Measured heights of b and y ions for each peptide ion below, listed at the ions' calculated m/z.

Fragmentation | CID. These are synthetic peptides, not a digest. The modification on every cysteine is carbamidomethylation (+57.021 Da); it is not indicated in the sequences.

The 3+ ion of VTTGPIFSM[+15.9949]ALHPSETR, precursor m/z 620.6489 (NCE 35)
<peaks>
201.123 <31> <b2>
276.167 <46> <y2>
359.193 <31> <b4>
363.680 <31> <y6(2+)>
529.258 <15> <y9(2+)>
572.774 <108> <y10(2+)>
589.294 <46> <y5>
646.309 <77> <y11(2+)>
726.353 <15> <y6>
751.377 <461> <y13(2+)>
779.888 <308> <y14(2+)>
792.890 <46> <b15(2+)>
830.412 <1000> <y15(2+)>
880.935 <108> <y16(2+)>
</peaks>

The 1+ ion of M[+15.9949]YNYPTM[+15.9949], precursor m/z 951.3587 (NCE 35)
<peaks>
267.101 <20> <y2>
311.106 <110> <b2>
364.154 <1000> <y3>
425.149 <120> <b3>
527.217 <440> <y4>
588.212 <810> <b4>
641.260 <110> <y5>
685.265 <50> <b5>
786.313 <120> <b6>
804.323 <20> <y6>
</peaks>

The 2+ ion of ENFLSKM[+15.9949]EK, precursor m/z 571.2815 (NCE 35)
<peaks>
244.093 <183> <b2>
276.155 <50> <y2>
376.205 <33> <y6(2+)>
391.161 <250> <b3>
423.191 <233> <y3>
449.739 <400> <y7(2+)>
498.229 <83> <b8(2+)>
504.245 <67> <b4>
506.760 <650> <y8(2+)>
551.286 <250> <y4>
591.277 <33> <b5>
638.318 <1000> <y5>
719.372 <33> <b6>
751.402 <600> <y6>
866.408 <33> <b7>
898.470 <317> <y7>
995.450 <150> <b8>
</peaks>

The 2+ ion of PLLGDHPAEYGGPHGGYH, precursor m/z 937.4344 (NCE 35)
<peaks>
319.140 <20> <y2>
324.228 <20> <b3>
376.162 <40> <y3>
381.250 <20> <b4>
433.183 <160> <y4>
496.277 <290> <b5>
570.242 <50> <y5>
572.744 <10> <y11(2+)>
621.270 <60> <y12(2+)>
633.336 <480> <b6>
667.295 <100> <y6>
689.800 <140> <y13(2+)>
721.347 <90> <b14(2+)>
724.316 <90> <y7>
730.388 <40> <b7>
747.313 <30> <y14(2+)>
749.857 <80> <b15(2+)>
775.824 <110> <y15(2+)>
778.368 <270> <b16(2+)>
781.338 <270> <y8>
801.425 <70> <b8>
832.366 <410> <y16(2+)>
859.900 <930> <b17(2+)>
888.908 <100> <y17(2+)>
930.468 <60> <b9>
944.401 <150> <y9>
1073.443 <80> <y10>
1093.531 <190> <b10>
1144.481 <130> <y11>
1150.553 <90> <b11>
1207.574 <130> <b12>
1241.533 <1000> <y12>
1304.627 <20> <b13>
1378.592 <330> <y13>
1441.686 <150> <b14>
1493.619 <20> <y14>
1498.707 <50> <b15>
1550.641 <50> <y15>
1555.729 <40> <b16>
1718.792 <50> <b17>
</peaks>

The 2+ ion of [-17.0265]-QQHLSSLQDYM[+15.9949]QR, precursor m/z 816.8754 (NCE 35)
<peaks>
303.178 <30> <y2>
332.656 <20> <b6(2+)>
377.157 <500> <b3>
389.198 <10> <b7(2+)>
450.213 <120> <y3>
490.241 <480> <b4>
577.273 <300> <b5>
613.276 <420> <y4>
628.801 <100> <y10(2+)>
664.305 <140> <b6>
665.790 <90> <b11(2+)>
697.330 <280> <y11(2+)>
728.303 <310> <y5>
729.820 <60> <b12(2+)>
777.389 <110> <b7>
856.362 <400> <y6>
905.448 <270> <b8>
969.446 <250> <y7>
1020.474 <390> <b9>
1056.478 <400> <y8>
1143.510 <1000> <y9>
1183.538 <140> <b10>
1256.594 <240> <y10>
1330.573 <40> <b11>
1458.632 <50> <b12>
</peaks>

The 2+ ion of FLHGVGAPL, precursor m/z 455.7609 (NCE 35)
<peaks>
229.155 <860> <y2>
300.192 <10> <y3>
357.213 <20> <y4>
390.214 <410> <b8(2+)>
398.219 <20> <b3>
554.309 <80> <b5>
611.330 <20> <b6>
650.362 <20> <y7>
682.367 <1000> <b7>
</peaks>

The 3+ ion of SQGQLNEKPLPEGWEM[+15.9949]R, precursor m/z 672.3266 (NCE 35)
<peaks>
216.098 <70> <b2>
273.119 <20> <b3>
322.154 <20> <y2>
347.652 <20> <y5(2+)>
401.178 <30> <b4>
451.197 <20> <y3>
460.700 <380> <y7(2+)>
491.751 <10> <b9(2+)>
514.262 <60> <b5>
517.242 <10> <y8(2+)>
548.293 <60> <b10(2+)>
565.769 <90> <y9(2+)>
596.820 <20> <b11(2+)>
628.305 <40> <b6>
629.816 <50> <y10(2+)>
637.276 <50> <y4>
661.341 <120> <b12(2+)>
694.298 <140> <y5>
751.359 <140> <y12(2+)>
757.348 <50> <b7>
807.901 <290> <y13(2+)>
823.340 <30> <y6>
847.413 <10> <b15(2+)>
871.930 <90> <y14(2+)>
885.442 <40> <b8>
900.441 <1000> <y15(2+)>
920.393 <270> <y7>
920.930 <150> <b16(2+)>
1033.477 <10> <y8>
1095.579 <150> <b10>
1130.530 <30> <y9>
</peaks>

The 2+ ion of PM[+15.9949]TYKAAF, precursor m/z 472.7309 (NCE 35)
<peaks>
166.086 <680> <y1>
218.631 <10> <y4(2+)>
237.123 <190> <y2>
245.095 <260> <b2>
300.163 <20> <y5(2+)>
308.160 <50> <y3>
319.154 <40> <b5(2+)>
346.143 <280> <b3>
354.673 <100> <b6(2+)>
390.191 <1000> <b7(2+)>
424.205 <50> <y7(2+)>
436.255 <60> <y4>
509.206 <100> <b4>
599.319 <90> <y5>
637.301 <140> <b5>
700.366 <600> <y6>
708.339 <160> <b6>
779.376 <880> <b7>
847.402 <100> <y7>
</peaks>

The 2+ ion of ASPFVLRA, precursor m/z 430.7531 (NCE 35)
<peaks>
159.076 <30> <b2>
351.719 <1000> <y6(2+)>
359.240 <30> <y3>
386.229 <120> <b7(2+)>
395.235 <20> <y7(2+)>
458.309 <10> <y4>
502.266 <20> <b5>
702.430 <50> <y6>
</peaks>

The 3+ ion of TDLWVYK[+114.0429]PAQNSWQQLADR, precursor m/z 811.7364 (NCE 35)
<peaks>
290.146 <30> <y2>
301.666 <10> <y5(2+)>
330.166 <80> <b3>
361.183 <30> <y3>
474.267 <50> <y4>
502.251 <10> <y8(2+)>
516.245 <210> <b4>
559.273 <20> <y9(2+)>
602.326 <80> <y5>
615.314 <340> <b5>
623.302 <20> <y10(2+)>
658.835 <30> <b10(2+)>
707.347 <720> <y12(2+)>
715.857 <10> <b11(2+)>
730.384 <100> <y6>
759.373 <40> <b12(2+)>
778.377 <140> <b6>
828.416 <300> <y13(2+)>
852.412 <20> <b13(2+)>
909.948 <1000> <y14(2+)>
916.464 <80> <y7>
959.482 <710> <y15(2+)>
980.471 <30> <b15(2+)>
1003.496 <40> <y8>
1020.515 <340> <b7>
1037.013 <20> <b16(2+)>
1052.522 <350> <y16(2+)>
1072.532 <20> <b17(2+)>
1109.064 <120> <y17(2+)>
1117.538 <50> <y9>
1130.045 <10> <b18(2+)>
1166.577 <10> <y18(2+)>
1188.605 <20> <b9>
1316.634 <20> <y11>
1413.687 <80> <y12>
</peaks>

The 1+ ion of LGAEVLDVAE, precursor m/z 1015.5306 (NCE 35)
<peaks>
470.261 <70> <b5>
546.277 <40> <y5>
583.345 <80> <b6>
645.345 <10> <y6>
698.372 <270> <b7>
797.440 <1000> <b8>
868.477 <720> <b9>
902.447 <50> <y9>
</peaks>

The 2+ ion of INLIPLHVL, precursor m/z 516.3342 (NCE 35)
<peaks>
228.134 <180> <b2>
341.218 <330> <b3>
368.229 <20> <y3>
402.771 <20> <y7(2+)>
450.787 <80> <b8(2+)>
454.302 <500> <b4>
459.792 <20> <y8(2+)>
578.366 <1000> <y5>
691.450 <210> <y6>
801.498 <10> <b7>
804.534 <180> <y7>
918.577 <20> <y8>
</peaks>